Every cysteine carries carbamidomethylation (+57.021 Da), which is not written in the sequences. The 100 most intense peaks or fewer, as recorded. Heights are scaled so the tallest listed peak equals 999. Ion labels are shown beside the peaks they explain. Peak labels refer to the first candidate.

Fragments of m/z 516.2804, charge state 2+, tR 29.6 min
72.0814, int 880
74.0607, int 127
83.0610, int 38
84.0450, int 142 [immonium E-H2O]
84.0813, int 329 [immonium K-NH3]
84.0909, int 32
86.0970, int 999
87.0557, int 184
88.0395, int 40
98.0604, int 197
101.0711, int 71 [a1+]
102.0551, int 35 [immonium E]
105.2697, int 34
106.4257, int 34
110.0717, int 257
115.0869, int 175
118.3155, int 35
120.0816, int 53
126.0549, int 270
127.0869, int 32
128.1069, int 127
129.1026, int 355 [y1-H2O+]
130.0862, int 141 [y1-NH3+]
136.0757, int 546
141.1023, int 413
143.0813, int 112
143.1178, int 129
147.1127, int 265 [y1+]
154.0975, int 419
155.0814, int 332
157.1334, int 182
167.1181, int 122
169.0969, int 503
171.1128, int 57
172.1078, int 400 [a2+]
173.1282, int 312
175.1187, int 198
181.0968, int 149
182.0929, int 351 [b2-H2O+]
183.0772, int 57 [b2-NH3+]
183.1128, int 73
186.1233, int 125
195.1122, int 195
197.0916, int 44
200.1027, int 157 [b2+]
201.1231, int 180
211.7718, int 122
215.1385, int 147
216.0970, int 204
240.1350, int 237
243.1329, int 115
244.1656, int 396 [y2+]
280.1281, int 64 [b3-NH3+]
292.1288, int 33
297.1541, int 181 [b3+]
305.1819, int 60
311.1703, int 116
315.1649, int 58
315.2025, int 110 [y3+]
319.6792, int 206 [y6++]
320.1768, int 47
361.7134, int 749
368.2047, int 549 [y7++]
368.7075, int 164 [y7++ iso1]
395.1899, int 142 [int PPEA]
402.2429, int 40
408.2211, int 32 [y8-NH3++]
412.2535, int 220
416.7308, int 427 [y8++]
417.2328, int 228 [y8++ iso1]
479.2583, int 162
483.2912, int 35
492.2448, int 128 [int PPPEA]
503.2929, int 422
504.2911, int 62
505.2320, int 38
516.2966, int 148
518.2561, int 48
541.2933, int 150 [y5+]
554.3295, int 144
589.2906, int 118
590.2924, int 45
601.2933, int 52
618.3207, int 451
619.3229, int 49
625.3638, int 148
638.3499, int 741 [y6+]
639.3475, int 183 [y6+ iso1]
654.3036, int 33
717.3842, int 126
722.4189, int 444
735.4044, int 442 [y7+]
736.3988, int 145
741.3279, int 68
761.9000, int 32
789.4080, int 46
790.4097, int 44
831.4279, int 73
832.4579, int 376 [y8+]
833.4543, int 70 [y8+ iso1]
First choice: QAPPPPEAPK
Estimated probability: 99%
Cleavages seen: 7 of 9
Neutral mass: 1030.546 Da

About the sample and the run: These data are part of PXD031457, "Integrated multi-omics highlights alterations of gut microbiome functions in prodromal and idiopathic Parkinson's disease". The proteins were cleaved with trypsin. Run on Q Exactive HF.